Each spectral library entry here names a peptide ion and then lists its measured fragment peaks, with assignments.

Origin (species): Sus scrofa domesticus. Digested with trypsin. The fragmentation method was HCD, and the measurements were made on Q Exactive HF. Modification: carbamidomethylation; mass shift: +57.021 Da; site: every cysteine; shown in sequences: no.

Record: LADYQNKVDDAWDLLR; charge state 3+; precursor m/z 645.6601
1003.485:999 = y8|1102.555:801 = y9|773.432:663 = y6|401.288:656 = y3
516.315:619 = y4|157.134:617 = a2|702.394:464 = y5|888.459:443 = y7
185.129:404 = b2|251.103:351 = internal DY-CO|175.119:339 = y1|136.076:301 = imm(Y)
300.156:292 = b3|159.092:282 = imm(W)|911.446:260 = y15^2|1344.689:246 = y11
875.927:237 = y14^2|143.118:236|728.370:234 = y12-NH3^2|1230.646:186 = y10
818.409:169 = y13^2|226.119:150|343.187:145 = y5-NH3^2|288.204:143 = y2
243.146:142 = internal NK|292.130:139 = internal YQ|279.097:125 = internal DY|727.871:118 = y12-H2O^2
337.151:115|1076.530:106|867.414:103 = y14-NH3^2|185.165:102
748.359:101|819.395:89|271.177:81 = y2-NH3|407.156:81 = internal DYQ
243.110:80 = internal QN|435.228:79|615.831:78 = y10^2|902.928:78 = y15-NH3^2
929.465:74|354.179:73|1327.665:73 = y11-NH3|1118.571:73
209.092:73|499.290:70 = y4-NH3|672.849:67 = y11^2|814.436:66
201.124:65 = internal DL-CO|181.097:64|1049.461:64|809.901:64 = y13-NH3^2
225.099:59|229.118:58 = internal DL|213.160:57|272.175:57
978.422:56|485.284:56|731.341:56|863.392:55
336.168:55|350.136:51 = internal ADY|373.153:51 = internal DAW|389.146:50
Chance of being right: 99%